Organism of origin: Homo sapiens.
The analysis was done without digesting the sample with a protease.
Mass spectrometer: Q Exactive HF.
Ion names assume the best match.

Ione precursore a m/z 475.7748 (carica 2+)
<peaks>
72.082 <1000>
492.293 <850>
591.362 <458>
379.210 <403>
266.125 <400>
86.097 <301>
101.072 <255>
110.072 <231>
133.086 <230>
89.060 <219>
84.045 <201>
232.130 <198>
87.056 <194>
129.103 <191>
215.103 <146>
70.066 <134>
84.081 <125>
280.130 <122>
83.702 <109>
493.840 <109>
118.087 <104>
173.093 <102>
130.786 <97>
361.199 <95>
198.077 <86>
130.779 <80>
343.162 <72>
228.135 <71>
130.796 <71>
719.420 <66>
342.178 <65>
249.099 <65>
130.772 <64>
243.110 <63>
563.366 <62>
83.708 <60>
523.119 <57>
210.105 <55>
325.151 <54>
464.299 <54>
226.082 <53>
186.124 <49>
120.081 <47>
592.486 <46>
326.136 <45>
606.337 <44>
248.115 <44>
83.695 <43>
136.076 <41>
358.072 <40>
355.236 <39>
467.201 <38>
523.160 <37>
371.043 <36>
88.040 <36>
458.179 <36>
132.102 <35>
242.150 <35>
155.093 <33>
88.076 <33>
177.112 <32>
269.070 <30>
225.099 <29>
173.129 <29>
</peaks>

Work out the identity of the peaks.
y1 +V 118.087, y2 +N 232.130, b2 +HQ 266.125, b3 +I 379.210, b4 +I 492.293, b5 +V 591.362, b6 +Q 719.420, y2-NH3 215.103, y3-H2O 342.178, y3-NH3 343.162, b2-H2O 248.115, b2-NH3 249.099, b3-H2O 361.199, a4 464.299, a5 563.366, internal VQ 228.135, internal QI 242.150, internal QN 243.110, internal QII 355.236, imm. V 72.082, imm. Q-NH3 84.045, imm. L/I 86.097, imm. N 87.056, imm. Q 101.072, imm. H 110.072

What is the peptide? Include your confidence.
HQIIVQNV
Certainty: 99%

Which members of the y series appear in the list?
y1 and y2.

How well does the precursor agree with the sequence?
From the calculated m/z, 475.7745, an error of +0.6 ppm follows.

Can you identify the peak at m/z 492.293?
m/z: 492.293 | Ion: b4 | Description: the first 4 residues (HQII), charge 1+